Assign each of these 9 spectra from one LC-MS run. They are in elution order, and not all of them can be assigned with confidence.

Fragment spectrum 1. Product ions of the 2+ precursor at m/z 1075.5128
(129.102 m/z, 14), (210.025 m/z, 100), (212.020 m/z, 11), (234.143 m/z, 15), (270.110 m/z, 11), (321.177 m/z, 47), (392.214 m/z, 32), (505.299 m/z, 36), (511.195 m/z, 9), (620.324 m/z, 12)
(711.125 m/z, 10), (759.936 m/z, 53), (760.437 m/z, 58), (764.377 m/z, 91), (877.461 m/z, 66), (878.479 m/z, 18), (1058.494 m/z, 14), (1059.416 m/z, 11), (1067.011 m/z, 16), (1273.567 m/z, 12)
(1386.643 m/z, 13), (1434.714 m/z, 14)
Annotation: 234.143: y2, 321.177: y3, 392.214: y4, 505.299: y5, 620.324: y6, 764.377: y8, 877.461: y9, 1434.714: y14, 1059.416: b10, 1273.567: b12, 1386.643: b13, 129.102: y1-18, 270.110: b3-18, 1067.011: p-17^2+
Putative IDs:
#1 ASEANDKNDNTIIGSDLASSK (0.90)
Mass error: -1.1 ppm
Intensity explained: 59%
Backbone bonds with an ion: 9 of 20
Protein's organism: Arabidopsis thaliana

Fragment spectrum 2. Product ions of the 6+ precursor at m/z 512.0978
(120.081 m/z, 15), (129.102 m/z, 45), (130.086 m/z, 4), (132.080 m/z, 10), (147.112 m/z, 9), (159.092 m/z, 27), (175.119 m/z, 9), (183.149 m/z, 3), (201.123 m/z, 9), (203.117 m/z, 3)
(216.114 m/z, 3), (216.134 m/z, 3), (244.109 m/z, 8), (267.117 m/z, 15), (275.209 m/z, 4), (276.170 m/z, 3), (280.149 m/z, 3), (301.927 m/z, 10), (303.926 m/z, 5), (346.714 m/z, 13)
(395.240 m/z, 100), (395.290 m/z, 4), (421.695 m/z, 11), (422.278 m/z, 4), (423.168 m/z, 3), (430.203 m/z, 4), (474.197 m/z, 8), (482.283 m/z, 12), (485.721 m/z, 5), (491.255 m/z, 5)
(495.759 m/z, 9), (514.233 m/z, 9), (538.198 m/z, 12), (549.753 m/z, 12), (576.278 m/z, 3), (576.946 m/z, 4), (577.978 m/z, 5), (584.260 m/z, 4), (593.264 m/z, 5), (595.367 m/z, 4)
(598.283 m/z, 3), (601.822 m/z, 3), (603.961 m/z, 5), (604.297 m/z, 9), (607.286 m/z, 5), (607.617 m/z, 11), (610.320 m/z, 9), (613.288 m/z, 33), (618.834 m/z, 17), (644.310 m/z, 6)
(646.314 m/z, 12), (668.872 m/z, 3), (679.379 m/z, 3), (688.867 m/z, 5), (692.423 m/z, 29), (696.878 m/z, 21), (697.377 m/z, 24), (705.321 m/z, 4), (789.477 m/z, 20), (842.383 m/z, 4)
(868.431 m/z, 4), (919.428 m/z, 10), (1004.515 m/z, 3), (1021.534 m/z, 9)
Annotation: 175.119: y1, 482.283: y4, 595.367: y5, 692.423: y6, 346.714: y6^2+, 789.477: y7, 395.240: y7^2+, 705.321: b7, 842.383: b8, 421.695: b8^2+, 485.721: b9^2+, 514.233: b10^2+, 549.753: b11^2+, 593.264: b12^2+, 919.428: b18^2+, 613.288: b18^3+, 646.314: b19^3+, 584.260: b12-18^2+, 216.114: internal GW-28, 244.109: internal GW, 159.092: immonium W
Putative IDs:
#1 RSAESSSHQGASPPRSSQVVGWPPIGLHR (0.90)
Mass error: -2.1 ppm
Intensity explained: 49%
Backbone bonds with an ion: 13 of 28

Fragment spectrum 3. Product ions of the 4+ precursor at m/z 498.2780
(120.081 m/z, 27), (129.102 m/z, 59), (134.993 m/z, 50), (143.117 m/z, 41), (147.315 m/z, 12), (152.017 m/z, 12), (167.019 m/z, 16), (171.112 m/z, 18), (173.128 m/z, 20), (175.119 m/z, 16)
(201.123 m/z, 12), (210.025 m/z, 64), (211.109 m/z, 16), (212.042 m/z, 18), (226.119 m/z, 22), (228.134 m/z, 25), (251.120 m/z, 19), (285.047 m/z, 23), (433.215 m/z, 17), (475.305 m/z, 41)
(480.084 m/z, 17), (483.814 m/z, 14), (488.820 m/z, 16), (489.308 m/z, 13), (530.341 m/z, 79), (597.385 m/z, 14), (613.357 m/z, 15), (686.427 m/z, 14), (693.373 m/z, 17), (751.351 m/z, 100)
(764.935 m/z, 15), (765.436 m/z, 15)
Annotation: none
Putative IDs: unknown

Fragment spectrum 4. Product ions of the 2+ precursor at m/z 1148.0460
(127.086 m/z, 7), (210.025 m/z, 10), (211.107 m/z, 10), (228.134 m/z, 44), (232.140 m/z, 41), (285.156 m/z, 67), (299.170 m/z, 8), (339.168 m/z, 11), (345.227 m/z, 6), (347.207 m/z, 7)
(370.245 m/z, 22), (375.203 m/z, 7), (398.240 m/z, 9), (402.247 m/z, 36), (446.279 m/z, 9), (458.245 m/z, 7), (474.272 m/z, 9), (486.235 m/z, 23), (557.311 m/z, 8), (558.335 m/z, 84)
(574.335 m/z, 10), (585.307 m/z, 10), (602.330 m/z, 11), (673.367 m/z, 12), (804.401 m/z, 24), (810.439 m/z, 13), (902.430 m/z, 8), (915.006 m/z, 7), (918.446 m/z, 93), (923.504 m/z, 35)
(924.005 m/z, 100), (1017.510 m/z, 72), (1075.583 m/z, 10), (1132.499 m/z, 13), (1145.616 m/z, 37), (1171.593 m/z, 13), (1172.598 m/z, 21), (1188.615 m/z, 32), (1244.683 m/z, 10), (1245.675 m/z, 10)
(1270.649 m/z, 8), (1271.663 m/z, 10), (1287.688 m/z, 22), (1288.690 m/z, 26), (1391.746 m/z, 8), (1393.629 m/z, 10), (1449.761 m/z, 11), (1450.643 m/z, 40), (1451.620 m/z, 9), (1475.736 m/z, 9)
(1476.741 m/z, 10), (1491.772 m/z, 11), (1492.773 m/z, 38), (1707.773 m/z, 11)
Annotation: none
Putative IDs: no reliable match

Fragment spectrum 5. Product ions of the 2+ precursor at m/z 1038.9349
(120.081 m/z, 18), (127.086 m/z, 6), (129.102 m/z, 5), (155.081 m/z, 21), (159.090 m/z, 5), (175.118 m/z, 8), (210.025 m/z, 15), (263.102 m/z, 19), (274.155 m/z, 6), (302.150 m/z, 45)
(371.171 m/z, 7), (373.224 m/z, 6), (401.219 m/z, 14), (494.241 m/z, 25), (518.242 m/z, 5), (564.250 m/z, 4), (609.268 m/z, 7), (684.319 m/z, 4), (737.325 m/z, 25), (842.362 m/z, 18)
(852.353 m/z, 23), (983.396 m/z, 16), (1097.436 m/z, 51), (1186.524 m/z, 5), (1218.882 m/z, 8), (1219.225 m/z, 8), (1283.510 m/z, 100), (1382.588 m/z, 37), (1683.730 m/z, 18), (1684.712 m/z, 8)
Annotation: 175.118: y1, 494.241: y4, 609.268: y5, 737.325: y6, 852.353: y7, 983.396: y8, 1097.436: y9, 1283.510: y10, 1382.588: y11, 1683.730: y14, 842.362: y14^2+, 263.102: b2, 127.086: internal PG-28, 155.081: internal PG, 302.150: internal PGF, 401.219: internal PGFV, 120.081: immonium F, 159.090: immonium W
Putative IDs:
#1 FDMPGFVWNMDQDSTMR (0.99)
Mass error: +0.6 ppm
Intensity explained: 85%
Backbone bonds with an ion: 11 of 16
Protein's organism: Arabidopsis thaliana

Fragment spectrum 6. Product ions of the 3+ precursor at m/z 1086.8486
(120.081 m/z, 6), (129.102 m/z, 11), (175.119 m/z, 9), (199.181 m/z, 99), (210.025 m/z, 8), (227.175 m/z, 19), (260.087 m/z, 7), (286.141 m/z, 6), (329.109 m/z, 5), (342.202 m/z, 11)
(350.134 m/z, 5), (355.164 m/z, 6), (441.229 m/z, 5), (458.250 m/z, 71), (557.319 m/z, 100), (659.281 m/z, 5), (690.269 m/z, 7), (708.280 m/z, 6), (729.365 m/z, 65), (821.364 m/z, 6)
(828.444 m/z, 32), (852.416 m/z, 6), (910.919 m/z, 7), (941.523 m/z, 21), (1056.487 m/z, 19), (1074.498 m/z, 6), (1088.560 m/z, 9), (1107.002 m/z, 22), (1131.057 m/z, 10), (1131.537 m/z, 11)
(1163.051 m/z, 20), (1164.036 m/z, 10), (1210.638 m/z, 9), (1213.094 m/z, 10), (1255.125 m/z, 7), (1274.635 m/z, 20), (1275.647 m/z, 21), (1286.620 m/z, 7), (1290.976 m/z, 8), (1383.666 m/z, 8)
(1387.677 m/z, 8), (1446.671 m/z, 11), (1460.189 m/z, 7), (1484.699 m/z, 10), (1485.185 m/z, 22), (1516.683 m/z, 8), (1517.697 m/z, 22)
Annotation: 175.119: y1, 458.250: y3, 557.319: y4, 729.365: y6, 828.444: y7, 941.523: y8, 1088.560: y9, 1274.635: y10, 1446.671: y12, 852.416: y14^2+, 1163.051: y19^2+, 1516.683: y26^2+, 227.175: b2, 342.202: b3, 441.229: y3-17, 1210.638: y10-64, 199.181: a2, 260.087: internal DGS, 286.141: internal LDG, 350.134: internal SDF, 120.081: immonium F, 1275.647: y10 iso1
Putative IDs:
#1 LLDGSSDFVLTYEDKEGDWM[Oxidation]LVGDVPWR (0.90)
Mass error: +0.4 ppm
Intensity explained: 69%
Backbone bonds with an ion: 13 of 27

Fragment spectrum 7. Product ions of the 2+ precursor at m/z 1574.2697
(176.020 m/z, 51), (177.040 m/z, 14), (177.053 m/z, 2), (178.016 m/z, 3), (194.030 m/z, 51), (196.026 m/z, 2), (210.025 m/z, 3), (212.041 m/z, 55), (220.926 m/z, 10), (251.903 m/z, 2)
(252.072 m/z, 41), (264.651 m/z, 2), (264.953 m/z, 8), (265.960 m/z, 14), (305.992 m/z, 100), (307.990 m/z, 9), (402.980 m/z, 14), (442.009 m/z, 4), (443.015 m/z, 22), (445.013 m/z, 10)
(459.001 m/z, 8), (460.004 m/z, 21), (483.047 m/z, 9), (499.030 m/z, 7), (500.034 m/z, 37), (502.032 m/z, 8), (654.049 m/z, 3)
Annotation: none
Putative IDs: no confident match

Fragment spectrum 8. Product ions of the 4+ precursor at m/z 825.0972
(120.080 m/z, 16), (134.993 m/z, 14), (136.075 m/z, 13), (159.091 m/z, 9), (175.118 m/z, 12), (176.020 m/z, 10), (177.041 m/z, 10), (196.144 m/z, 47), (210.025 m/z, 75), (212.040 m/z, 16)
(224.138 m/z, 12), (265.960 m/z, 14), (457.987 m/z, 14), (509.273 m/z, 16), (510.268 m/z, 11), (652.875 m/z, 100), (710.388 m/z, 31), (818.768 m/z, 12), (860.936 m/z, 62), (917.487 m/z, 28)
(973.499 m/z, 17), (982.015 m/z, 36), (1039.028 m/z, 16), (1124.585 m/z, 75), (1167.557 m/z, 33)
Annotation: none
Putative IDs: none found

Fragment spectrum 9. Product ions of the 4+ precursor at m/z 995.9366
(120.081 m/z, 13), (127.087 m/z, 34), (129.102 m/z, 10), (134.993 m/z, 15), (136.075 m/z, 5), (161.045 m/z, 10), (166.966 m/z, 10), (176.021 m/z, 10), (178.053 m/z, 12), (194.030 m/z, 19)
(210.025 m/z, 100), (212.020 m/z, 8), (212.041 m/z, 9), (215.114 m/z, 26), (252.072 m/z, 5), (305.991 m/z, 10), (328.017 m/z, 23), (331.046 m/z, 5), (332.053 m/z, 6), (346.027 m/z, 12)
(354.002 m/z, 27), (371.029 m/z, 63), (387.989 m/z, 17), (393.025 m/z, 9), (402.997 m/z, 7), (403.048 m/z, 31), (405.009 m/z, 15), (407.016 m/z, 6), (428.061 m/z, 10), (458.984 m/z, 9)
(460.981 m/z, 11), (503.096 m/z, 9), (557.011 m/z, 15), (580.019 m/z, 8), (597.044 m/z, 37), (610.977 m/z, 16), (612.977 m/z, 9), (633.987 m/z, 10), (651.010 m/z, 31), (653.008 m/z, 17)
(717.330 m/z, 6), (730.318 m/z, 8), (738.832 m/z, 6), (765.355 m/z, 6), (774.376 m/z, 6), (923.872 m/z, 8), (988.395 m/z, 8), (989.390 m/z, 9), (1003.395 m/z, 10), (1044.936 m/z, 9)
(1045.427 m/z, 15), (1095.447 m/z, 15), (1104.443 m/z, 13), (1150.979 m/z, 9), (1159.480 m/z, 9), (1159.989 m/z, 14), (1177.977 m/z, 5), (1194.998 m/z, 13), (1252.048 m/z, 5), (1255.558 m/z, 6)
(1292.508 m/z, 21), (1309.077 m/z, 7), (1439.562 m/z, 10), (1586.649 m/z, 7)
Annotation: none
Putative IDs: none found

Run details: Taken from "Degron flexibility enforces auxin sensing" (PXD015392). Sample species: Arabidopsis thaliana. Digest: trypsin. The peptides were measured on Q Exactive Plus.